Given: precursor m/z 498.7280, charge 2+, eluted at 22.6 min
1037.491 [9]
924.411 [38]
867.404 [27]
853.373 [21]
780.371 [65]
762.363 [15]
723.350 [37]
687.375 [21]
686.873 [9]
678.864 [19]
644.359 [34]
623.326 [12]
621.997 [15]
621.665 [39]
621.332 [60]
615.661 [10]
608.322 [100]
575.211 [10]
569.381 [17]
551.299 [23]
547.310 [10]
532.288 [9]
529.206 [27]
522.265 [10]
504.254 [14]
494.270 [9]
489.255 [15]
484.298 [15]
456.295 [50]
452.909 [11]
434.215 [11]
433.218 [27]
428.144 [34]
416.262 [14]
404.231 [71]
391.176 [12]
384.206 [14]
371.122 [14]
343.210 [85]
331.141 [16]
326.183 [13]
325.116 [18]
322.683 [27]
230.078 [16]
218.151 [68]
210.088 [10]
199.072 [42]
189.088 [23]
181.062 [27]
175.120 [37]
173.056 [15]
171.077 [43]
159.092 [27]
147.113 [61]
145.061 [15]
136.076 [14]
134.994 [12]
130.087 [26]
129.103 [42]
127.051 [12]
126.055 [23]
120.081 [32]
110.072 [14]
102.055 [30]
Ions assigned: 102.055 is a1 | 120.081 is imm. F | 127.051 is internal SG-H2O | 129.103 is y1-H2O | 130.087 is y1-NH3 | 145.061 is internal SG | 147.113 is y1 | 159.092 is imm. W | 173.056 is internal GD | 189.088 is a2 | 199.072 is b2-H2O | 218.151 is y2 | 230.078 is internal GDG | 371.122 is b4-H2O | 391.176 is internal GFW | 404.231 is y3 | 428.144 is b5-H2O | 551.299 is y4 | 575.211 is b6-H2O | 608.322 is y5 | 723.350 is y6 | 762.363 is y7-H2O | 780.371 is y7 | 867.404 is y8
Potential peptides:
  ESGDGFWAK | near certain
Modified residues: none; Elemental formula: C45H61N11O15; Precursor error: +6.6 ppm; Bonds covered: 8 of 8; Protein match: Cytochrome c nitrite reductase subunit NrfA (nrfA, Q72EF3); Protein positions: 161-169; Stretches of unproven order: none
Probable co-eluting peptide: VGDHIDTDAIIPAR, 3+, precursor 498.27. Ions: 175.120 is y1 | 343.210 is y3 | 456.295 is y4 | 522.265 is b5 | 569.381 is y5 | 853.373 is b8 | 924.411 is b9 | 1037.491 is b10

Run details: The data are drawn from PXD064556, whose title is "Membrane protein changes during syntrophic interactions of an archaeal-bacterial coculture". Organisms in this study: Nitratidesulfovibrio vulgaris str. Hildenborough and Methanococcus maripaludis S2. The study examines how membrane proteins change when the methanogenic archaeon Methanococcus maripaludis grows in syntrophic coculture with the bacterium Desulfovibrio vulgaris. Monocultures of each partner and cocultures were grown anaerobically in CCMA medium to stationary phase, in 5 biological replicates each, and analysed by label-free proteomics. The sample: material: whole cells; medium: CCMA medium, anaerobic, 37 °C; time: stationary phase. Protein digestion was performed with trypsin. Instrument used: Orbitrap Exploris 480. Fragmentation used: HCD.